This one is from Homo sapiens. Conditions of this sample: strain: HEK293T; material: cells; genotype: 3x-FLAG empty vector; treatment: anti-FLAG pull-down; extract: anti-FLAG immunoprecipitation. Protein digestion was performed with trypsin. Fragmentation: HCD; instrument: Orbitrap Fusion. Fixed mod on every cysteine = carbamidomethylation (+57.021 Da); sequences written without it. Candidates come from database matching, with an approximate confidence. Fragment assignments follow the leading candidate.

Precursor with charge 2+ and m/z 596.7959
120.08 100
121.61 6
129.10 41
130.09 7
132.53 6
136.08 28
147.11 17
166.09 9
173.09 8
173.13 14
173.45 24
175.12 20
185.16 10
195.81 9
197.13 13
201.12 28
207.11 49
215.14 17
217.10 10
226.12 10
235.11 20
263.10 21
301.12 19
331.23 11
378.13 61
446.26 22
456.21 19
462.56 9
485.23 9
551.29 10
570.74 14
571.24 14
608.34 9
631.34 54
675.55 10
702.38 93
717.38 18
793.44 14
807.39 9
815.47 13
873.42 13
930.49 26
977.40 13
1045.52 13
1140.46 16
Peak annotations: 120.08 = imm F, 702.38 = y7, 378.13 = b3, 631.34 = y6, 129.10 = y1-H2O, 201.12 = y2-NH3, 930.49 = y9, 446.26 = y4, 263.10 = b2, 235.11 = a2, 301.12 = GQD internal, 147.11 = y1, 815.47 = y8, 1045.52 = y10, 331.23 = y3, 130.09 = y1-NH3
Peptide call: FDDIAGQDLAK
Conf.: firm
Modified residues: none; Elemental formula: C52H81N13O19; Calculated monoisotopic mass: 1191.5772 Da; Matched intensity: 57%; Backbone bonds with an ion: 8 of 10; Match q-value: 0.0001; Taxon: Homo sapiens; Residues whose order the peaks leave open: G6-Q7, L9-A10